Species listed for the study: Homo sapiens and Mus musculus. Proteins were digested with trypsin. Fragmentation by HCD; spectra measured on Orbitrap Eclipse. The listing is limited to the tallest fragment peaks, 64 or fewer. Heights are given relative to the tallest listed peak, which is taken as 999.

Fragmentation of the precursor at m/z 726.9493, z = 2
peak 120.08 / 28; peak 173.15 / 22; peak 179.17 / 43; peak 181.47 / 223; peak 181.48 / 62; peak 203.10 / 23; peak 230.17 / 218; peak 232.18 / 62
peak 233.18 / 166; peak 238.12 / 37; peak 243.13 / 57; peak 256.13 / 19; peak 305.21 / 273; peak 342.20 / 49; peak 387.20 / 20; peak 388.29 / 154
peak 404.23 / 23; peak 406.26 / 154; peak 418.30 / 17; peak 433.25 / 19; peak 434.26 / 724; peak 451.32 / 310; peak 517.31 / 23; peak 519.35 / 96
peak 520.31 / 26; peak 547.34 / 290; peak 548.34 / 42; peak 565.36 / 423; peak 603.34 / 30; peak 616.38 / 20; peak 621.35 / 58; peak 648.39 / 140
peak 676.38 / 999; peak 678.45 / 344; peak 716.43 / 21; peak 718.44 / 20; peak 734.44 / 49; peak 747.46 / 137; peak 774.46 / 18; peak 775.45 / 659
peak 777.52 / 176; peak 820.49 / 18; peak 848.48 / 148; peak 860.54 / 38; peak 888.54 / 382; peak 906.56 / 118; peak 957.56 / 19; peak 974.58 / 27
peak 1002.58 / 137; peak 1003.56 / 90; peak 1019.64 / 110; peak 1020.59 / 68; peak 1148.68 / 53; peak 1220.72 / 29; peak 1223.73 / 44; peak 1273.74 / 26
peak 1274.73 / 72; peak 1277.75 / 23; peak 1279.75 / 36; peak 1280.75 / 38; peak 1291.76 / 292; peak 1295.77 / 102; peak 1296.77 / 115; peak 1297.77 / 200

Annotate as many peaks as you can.
451.32 y1 +K[TMTpro], 565.36 y2 +N, 678.45 y3 +L, 777.52 y4 +V, 906.56 y5 +E, 1019.64 y6 +I, 434.26 b1 +[TMTpro]-E, 547.34 b2 +I, 676.38 b3 +E, 775.45 b4 +V, 888.54 b5 +L, 1002.58 b6 +N, 548.34 y2-NH3, 406.26 a1, 519.35 a2, 648.39 a3, 747.46 a4, 860.54 a5, 974.58 a6, 718.44 precursor-NH3^2, 243.13 internal IE, 342.20 internal IEV, 305.21 intact tag

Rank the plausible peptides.
[TMTpro]-EIEVLNK[TMTpro]
Confidence: 99%